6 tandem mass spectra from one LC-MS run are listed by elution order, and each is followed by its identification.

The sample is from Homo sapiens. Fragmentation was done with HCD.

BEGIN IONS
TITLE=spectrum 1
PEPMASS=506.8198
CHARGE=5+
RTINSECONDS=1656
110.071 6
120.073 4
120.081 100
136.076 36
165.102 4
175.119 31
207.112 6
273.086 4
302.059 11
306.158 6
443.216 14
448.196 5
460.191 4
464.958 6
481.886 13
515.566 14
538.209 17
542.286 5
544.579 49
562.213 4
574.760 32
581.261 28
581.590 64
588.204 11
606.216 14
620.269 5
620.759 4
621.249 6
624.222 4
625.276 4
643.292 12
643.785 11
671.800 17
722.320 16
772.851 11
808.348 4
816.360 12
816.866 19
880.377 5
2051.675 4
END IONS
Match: YGDGGSSFQSTTGHC(cam)VHM(ox)RGLPY - good
Elemental formula: C107H156N32O36S2 | Matched intensity: 59% | Protein: Heterogeneous nuclear ribonucleoprotein H2 (HNRNPH2, P55795)
Fragment matches: [(110.071, "H immonium"), (120.081, "F immonium"), (136.076, "Y immonium"), (448.196, "y11(3+)"), (481.886, "y12(3+)"), (515.566, "y13(3+)"), (544.579, "y14(3+)"), (574.760, "y9(2+)"), (606.216, "b7-18"), (624.222, "b7"), (643.292, "y10(2+)"), (671.800, "y11(2+)"), (722.320, "y12(2+)"), (772.851, "y13(2+)"), (816.360, "y14(2+)"), (816.866, "y14(2+) iso1"), (880.377, "y15(2+)")]

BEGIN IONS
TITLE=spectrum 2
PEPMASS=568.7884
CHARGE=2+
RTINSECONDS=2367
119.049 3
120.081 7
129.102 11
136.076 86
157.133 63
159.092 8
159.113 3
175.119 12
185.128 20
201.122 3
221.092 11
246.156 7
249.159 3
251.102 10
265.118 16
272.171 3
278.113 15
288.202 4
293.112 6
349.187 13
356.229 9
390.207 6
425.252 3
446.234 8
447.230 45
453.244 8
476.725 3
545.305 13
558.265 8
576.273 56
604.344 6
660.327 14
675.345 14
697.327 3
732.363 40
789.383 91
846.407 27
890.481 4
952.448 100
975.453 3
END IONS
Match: AIYGGVEGGGTR - firm
Elemental formula: C48H77N15O17 | Matched intensity: 75% | Protein: N-acetyl-D-glucosamine kinase (NAGK, Q9UJ70)
Fragment matches: [(136.076, "Y immonium"), (157.133, "a2"), (175.119, "y1"), (185.128, "b2"), (221.092, "internal-YG"), (278.113, "internal-YGG"), (390.207, "y4"), (447.230, "y5"), (476.725, "y10(2+)"), (558.265, "y6-18"), (576.273, "y6"), (675.345, "y7"), (732.363, "y8"), (789.383, "y9"), (952.448, "y10")]

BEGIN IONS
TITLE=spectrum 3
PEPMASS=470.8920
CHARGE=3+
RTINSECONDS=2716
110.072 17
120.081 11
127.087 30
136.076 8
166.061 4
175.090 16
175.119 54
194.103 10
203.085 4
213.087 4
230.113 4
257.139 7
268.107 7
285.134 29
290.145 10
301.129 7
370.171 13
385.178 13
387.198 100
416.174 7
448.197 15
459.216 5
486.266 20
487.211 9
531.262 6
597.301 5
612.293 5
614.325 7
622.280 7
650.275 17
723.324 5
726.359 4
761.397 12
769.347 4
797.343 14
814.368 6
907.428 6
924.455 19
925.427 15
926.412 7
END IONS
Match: AMFHYFQVPDR - firm
Elemental formula: C66H91N17O16S | Matched intensity: 82% | Protein: N-acetyl-D-glucosamine kinase (NAGK, Q9UJ70)
Fragment matches: [(110.072, "H immonium"), (120.081, "F immonium"), (136.076, "Y immonium"), (175.090, "a2"), (175.119, "y1"), (194.103, "y3(2+)"), (203.085, "b2"), (213.087, "internal-PD"), (257.139, "internal-FH-28"), (285.134, "internal-FH"), (290.145, "y2"), (301.129, "internal-HY"), (370.171, "y3-17"), (387.198, "y3"), (416.174, "internal-MFH"), (448.197, "internal-FHY"), (459.216, "a4"), (486.266, "y4"), (487.211, "b4"), (531.262, "y8(2+)"), (597.301, "y5-17"), (614.325, "y5"), (622.280, "a5"), (650.275, "b5"), (761.397, "y6"), (769.347, "a6"), (797.343, "b6"), (907.428, "y7-17"), (924.455, "y7")]

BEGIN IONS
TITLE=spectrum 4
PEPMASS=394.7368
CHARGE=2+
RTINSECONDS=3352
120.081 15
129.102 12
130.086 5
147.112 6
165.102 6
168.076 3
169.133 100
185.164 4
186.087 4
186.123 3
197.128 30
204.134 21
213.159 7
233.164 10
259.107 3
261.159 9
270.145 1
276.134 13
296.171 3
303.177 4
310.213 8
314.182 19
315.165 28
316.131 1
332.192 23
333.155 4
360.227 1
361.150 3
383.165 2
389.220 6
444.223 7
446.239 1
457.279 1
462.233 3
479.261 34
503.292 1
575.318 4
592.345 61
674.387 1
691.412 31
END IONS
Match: PVLFQGK - firm
Elemental formula: C38H61N9O9 | Matched intensity: 93% | Protein: N-acetyl-D-glucosamine kinase (NAGK, Q9UJ70)
Fragment matches: [(120.081, "F immonium"), (129.102, "y1-18"), (130.086, "y1-17"), (147.112, "y1"), (169.133, "a2"), (185.164, "internal-VL-28"), (186.087, "internal-QG"), (186.123, "y2-18"), (197.128, "b2"), (204.134, "y2"), (213.159, "internal-VL"), (233.164, "internal-LF-28"), (261.159, "internal-LF"), (276.134, "internal-FQ"), (310.213, "b3"), (314.182, "y3-18"), (315.165, "y3-17"), (332.192, "y3"), (333.155, "internal-FQG"), (360.227, "internal-VLF"), (389.220, "internal-LFQ"), (446.239, "internal-LFQG"), (457.279, "b4"), (462.233, "y4-17"), (479.261, "y4"), (575.318, "y5-17"), (592.345, "y5"), (674.387, "y6-17"), (691.412, "y6")]

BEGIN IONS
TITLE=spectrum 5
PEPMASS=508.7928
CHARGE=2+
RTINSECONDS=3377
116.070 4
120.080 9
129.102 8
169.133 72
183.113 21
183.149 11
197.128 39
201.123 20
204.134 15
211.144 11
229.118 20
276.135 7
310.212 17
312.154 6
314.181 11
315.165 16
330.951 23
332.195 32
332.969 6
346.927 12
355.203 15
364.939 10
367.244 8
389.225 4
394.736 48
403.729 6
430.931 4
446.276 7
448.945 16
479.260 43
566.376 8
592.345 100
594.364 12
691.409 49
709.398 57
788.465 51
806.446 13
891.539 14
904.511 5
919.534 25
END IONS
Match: IDPVLFQGK - firm
Elemental formula: C48H77N11O13 | Matched intensity: 66% | Protein: N-acetyl-D-glucosamine kinase (NAGK, Q9UJ70)
Fragment matches: [(120.080, "F immonium"), (129.102, "y1-18"), (169.133, "internal-PV-28"), (197.128, "internal-PV"), (201.123, "a2"), (204.134, "y2"), (229.118, "b2"), (276.135, "internal-FQ"), (310.212, "internal-PVL"), (312.154, "internal-DPV"), (314.181, "y3-18"), (315.165, "y3-17"), (332.195, "y3"), (394.736, "y7(2+)"), (479.260, "y4"), (592.345, "y5"), (691.409, "y6"), (788.465, "y7")]

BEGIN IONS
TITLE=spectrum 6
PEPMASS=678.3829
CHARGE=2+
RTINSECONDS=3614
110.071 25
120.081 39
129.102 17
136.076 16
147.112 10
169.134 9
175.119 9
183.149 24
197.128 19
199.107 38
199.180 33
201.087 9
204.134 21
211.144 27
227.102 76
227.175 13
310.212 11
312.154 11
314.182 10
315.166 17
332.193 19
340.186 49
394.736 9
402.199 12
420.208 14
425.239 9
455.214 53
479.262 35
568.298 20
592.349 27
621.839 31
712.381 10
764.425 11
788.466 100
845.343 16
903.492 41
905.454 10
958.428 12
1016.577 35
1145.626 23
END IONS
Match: LPEIDPVLFQGK - firm
Elemental formula: C64H102N14O18 | Matched intensity: 82% | Protein: N-acetyl-D-glucosamine kinase (NAGK, Q9UJ70)
Fragment matches: [(120.081, "F immonium"), (129.102, "y1-18"), (147.112, "y1"), (169.134, "internal-PV-28"), (183.149, "a2"), (197.128, "internal-PV"), (199.107, "internal-PE-28"), (204.134, "y2"), (211.144, "b2"), (227.102, "internal-PE"), (310.212, "internal-PVL"), (312.154, "internal-DPV"), (314.182, "y3-18"), (315.166, "y3-17"), (332.193, "y3"), (340.186, "b3"), (394.736, "y7(2+)"), (425.239, "internal-IDPV"), (455.214, "internal-PEID"), (479.262, "y4"), (568.298, "b5"), (592.349, "y5"), (621.839, "y11(2+)"), (764.425, "b7"), (788.466, "y7"), (903.492, "y8"), (1016.577, "y9"), (1145.626, "y10")]